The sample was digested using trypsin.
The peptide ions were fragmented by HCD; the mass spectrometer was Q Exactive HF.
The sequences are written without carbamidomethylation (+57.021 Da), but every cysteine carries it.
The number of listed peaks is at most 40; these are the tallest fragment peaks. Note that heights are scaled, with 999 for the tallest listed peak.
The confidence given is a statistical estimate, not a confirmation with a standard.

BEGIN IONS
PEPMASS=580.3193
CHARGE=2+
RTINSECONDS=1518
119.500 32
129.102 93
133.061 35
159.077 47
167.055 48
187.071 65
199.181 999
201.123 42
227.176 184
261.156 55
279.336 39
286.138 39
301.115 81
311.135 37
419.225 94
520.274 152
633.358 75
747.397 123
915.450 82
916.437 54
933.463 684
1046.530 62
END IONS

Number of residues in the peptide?
11 residues in total.

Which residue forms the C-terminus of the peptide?
The residue is lysine (K).

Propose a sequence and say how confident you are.
LIGENLTGTNK (0.99)

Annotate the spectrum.
ion	m/z
y1-H2O	129.102
int TG	159.077
int GE	187.071
a2	199.181
b2	227.176
y2	261.156
int GEN	301.115
y4	419.225
y5	520.274
y6	633.358
y7	747.397
y9-H2O	915.450
y9-NH3	916.437
y9	933.463

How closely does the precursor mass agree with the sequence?
The theoretical value, m/z 580.3195, yields a relative error of -0.3 ppm.